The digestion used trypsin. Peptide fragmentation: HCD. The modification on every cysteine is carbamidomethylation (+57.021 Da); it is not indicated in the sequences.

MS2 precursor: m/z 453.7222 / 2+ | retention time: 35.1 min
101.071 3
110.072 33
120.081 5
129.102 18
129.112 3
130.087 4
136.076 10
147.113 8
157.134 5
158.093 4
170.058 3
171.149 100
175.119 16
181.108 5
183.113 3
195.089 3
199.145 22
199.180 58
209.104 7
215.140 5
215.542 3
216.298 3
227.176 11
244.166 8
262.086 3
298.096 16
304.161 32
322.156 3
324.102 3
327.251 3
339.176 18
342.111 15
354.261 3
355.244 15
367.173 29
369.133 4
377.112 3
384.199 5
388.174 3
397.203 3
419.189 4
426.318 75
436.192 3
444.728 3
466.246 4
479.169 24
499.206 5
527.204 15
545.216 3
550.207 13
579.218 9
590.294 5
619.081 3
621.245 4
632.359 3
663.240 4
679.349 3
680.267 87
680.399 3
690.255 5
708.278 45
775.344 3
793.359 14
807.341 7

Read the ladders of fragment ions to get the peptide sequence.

Taking the precursor at m/z 453.7222 with its charge of 2+, we get a neutral mass of 905.430 Da.

y-ion series, C-terminus onward, starting at 19.018 (water plus a proton):
y1 175.119: +156.101 = R
y2 304.161: +129.042 = E
y3 419.189: +115.028 = D
y4 579.218: +160.029 = C(+57.02)
y5 680.267: +101.049 = T
y6 793.359: +113.092 = L/I
Taking the last y ion from MH+ leaves 113.08 = L/I

This spectrum was matched to LITCDER, which has a computed mass of 905.428 Da. Note that the steps do not separate L from I.

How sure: 99%
Interpreted peaks: {"175.119": "y1", "304.161": "y2", "419.189": "y3", "579.218": "y4", "680.267": "y5", "793.359": "y6", "227.176": "b2", "158.093": "y1-NH3", "663.240": "y5-NH3", "775.344": "y6-H2O", "388.174": "y6-H2O^2+", "199.180": "a2", "377.112": "TCD internal", "129.112": "imm. R"}